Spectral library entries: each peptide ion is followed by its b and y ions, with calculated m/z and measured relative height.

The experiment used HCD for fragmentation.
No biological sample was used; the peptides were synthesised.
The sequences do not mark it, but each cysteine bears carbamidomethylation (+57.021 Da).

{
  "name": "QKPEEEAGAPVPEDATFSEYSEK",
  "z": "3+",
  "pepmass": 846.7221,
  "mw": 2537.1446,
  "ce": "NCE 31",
  "mz_array": [147.113,257.161,276.155,363.187,406.693,435.204,470.722,519.249,526.251,612.299,655.293,701.804,741.341,742.325,751.338,812.378,825.386,869.400,889.394,940.437,942.437,990.441,1037.490,1061.479,1136.558,1176.505,1305.548,1402.601,1501.669,1598.722],
  "intensity_array": [9,2,3,16,2,12,14,12,21,3,11,100,3,37,3,13,2,11,35,58,7,35,4,27,28,44,21,98,4,6],
  "label": ["y1","b2","y2","y3","b7(2+)","b8(2+)","b9(2+)","b10(2+)","y4","b5","y5","y12(2+)","b6","y6","y13(2+)","b7","b16(2+)","b8","y7","b9","b18(2+)","y8","b10","y9","b11","y10","y11","y12","y13","y14"]
}

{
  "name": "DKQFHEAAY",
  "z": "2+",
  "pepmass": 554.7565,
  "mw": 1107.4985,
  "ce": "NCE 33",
  "mz_array": [182.081,244.129,253.118,324.155,328.661,372.188,393.182,428.701,464.220,497.243,519.256,590.257,656.315,737.325,785.358,856.395,865.384,927.432],
  "intensity_array": [100,19,42,2,15,14,46,52,25,8,8,19,32,11,16,30,10,30],
  "label": ["y1","b2","y2","y3","b5(2+)","b3","b6(2+)","b7(2+)","b8(2+)","y8(2+)","b4","y5","b5","y6","b6","b7","y7","b8"]
}

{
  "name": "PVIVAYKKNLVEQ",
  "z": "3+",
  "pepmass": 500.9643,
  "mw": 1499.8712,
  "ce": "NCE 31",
  "mz_array": [147.076,197.128,276.119,310.213,375.187,409.281,480.318,507.311,511.287,546.806,563.853,596.340,602.314,613.387,643.381,652.882,677.908,702.417,730.409,858.504,1021.568,1092.605],
  "intensity_array": [86,100,15,53,4,18,19,6,3,10,11,21,3,12,6,55,9,34,12,8,4,9],
  "label": ["y1","b2","y2","b3","y3","b4","b5","b9(2+)","y8(2+)","y9(2+)","b10(2+)","y10(2+)","y5","b11(2+)","b6","y11(2+)","b12(2+)","y12(2+)","y6","y7","y8","y9"]
}